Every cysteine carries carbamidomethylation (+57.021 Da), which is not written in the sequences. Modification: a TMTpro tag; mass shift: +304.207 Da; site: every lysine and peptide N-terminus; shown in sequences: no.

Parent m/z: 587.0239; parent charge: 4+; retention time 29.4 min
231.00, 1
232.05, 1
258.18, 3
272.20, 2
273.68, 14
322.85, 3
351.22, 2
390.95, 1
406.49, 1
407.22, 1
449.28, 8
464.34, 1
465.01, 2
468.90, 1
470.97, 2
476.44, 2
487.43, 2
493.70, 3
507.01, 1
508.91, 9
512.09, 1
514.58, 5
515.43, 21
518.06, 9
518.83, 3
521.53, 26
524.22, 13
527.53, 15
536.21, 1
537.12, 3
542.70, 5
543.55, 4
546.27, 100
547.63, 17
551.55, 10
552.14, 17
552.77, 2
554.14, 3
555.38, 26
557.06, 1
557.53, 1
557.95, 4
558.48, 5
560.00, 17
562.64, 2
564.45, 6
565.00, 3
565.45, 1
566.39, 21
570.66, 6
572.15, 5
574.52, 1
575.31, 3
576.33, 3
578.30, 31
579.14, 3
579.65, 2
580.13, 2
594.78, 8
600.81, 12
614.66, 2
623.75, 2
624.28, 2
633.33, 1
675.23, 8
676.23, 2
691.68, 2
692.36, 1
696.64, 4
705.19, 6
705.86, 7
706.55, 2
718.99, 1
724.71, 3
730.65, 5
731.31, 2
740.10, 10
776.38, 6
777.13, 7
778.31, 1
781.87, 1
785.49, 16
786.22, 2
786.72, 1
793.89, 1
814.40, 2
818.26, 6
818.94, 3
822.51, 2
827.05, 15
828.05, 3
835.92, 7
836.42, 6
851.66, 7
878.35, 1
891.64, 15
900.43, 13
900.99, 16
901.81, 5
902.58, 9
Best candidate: THTGERPYYCTEPGCGR
Estimated confidence: 0.99
Molecular formula: C92[13C]7H150N28[15N]2O32S2 | Explained intensity: 35% | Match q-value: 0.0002 | Taxon: Mus musculus
Ion assignments: y5++ at 273.68 | y4 at 449.28 | a2 at 515.43 | b10+++ at 524.22 | y5 at 546.27 | b12+++ at 600.81 | y6 at 675.23 | y6 iso1 at 676.23 | y7 at 776.38 | b10++ at 785.49 | b11-H2O++ at 827.05 | b12-H2O++ at 891.64 | b12++ at 900.43

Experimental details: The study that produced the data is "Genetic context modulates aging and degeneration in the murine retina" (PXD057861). Species of origin: Mus musculus. Sample conditions: material: retina; mixed conditions: nine mouse strains at 4, 12 and 18 months, both sexes, plus pooled carrier channel. The digestion used trypsin. Precursors were fragmented using CID; instrument: Orbitrap Eclipse. MS2 resolution: low (0.5 m/z tolerance).